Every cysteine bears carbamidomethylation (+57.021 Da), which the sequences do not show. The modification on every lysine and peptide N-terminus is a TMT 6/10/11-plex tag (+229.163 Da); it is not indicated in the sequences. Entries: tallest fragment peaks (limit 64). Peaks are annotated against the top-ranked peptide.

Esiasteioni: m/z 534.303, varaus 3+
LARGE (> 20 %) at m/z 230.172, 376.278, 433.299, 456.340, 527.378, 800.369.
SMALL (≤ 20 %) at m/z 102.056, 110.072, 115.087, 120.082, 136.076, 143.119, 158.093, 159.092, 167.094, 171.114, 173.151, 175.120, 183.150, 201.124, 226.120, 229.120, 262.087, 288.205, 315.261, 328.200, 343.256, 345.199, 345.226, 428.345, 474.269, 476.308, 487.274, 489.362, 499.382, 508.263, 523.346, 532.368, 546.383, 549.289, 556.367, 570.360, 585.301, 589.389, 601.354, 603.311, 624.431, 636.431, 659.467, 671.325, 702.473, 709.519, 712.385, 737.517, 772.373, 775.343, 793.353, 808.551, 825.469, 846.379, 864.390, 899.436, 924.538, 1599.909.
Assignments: 102.056 (imm E), 136.076 (imm Y), 230.172 (intact tag), 345.199 (b(1)), 376.278 (y(1)), 433.299 (y(2)), 508.263 (b(2)), 532.368 (y(3)), 589.389 (y(4)), 671.325 (b(3)), 702.473 (y(5)), 772.373 (a(4)), 800.369 (b(4)), 899.436 (b(5))
Likeliest peptide: DYYEVLGVGK
Reliability: 99%
Mods: only the fixed ones
Chemical formula: C69[13C]8H119N13[15N]2O21
Theoretical neutral mass: 1599.8914 Da
Explained intensity: 29%
Bonds covered: 9 of 9
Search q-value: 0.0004
Protein match: Chaperone protein DnaJ (dnaJ, Q0K758)
Residues: 5-14
Protein's organism: Cupriavidus necator
Measured neutral mass: 1599.887 Da
Residues whose order the peaks leave open: none

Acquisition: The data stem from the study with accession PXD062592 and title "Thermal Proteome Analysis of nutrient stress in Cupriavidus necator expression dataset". Biological source: Cupriavidus necator H16. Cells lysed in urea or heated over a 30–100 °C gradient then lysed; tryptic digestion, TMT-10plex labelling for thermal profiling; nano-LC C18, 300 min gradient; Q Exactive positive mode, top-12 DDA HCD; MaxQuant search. The sample: strain: H16; material: cells. Cleaved with trypsin. The measurements were made on Q Exactive. Fragment peaks have been charge-reduced to 1+ wherever their charge could be determined.